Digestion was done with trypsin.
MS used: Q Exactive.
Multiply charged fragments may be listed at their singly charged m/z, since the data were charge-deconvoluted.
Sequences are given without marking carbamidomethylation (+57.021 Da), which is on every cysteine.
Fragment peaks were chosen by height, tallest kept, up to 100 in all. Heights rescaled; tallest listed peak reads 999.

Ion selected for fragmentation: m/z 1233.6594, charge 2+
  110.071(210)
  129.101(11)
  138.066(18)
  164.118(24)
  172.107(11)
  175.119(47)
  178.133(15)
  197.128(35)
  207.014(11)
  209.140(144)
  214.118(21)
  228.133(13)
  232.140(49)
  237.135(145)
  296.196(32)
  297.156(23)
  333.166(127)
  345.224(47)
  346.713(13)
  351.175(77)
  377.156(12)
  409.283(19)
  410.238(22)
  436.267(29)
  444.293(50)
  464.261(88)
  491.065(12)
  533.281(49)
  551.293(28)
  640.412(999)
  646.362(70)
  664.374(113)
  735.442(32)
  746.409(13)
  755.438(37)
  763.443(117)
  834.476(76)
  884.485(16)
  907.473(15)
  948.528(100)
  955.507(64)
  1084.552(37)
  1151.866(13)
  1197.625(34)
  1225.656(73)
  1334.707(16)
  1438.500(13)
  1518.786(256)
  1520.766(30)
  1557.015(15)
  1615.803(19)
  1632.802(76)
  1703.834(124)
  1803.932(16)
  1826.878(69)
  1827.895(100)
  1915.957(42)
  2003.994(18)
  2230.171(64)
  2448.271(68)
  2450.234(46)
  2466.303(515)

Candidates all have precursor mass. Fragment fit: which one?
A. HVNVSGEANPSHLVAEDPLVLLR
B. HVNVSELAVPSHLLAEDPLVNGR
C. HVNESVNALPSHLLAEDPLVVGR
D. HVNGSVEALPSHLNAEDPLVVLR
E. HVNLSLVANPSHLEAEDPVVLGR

Selected: E, HVNLSLVANPSHLEAEDPVVLGR. Looking at matched b and y ions, we get 4 for A, 5 for B, 10 for C, 5 for D and 23 for E.

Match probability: 99%
Fragment matches:
imm H	110.071
y1	175.119
internal-PV	197.128
a2	209.140
internal-VN	214.118
internal-NL	228.133
y2	232.140
b2	237.135
internal-PVV	296.196
b3-H2O	333.166
y3	345.224
b3	351.175
internal-PVVL	409.283
a4	436.267
y4	444.293
b4	464.261
b5-H2O	533.281
b5	551.293
y6	640.412
b6-H2O	646.362
b6	664.374
b7-NH3	746.409
y7	755.438
b7	763.443
b8	834.476
y8	884.485
b9	948.528
y9	955.507
y10	1084.552
y11	1197.625
y12	1334.707
y14	1518.786
y15-NH3	1615.803
y15	1632.802
b17	1826.878
b17 isotope	1827.895
y21	2230.171
precursor	2466.303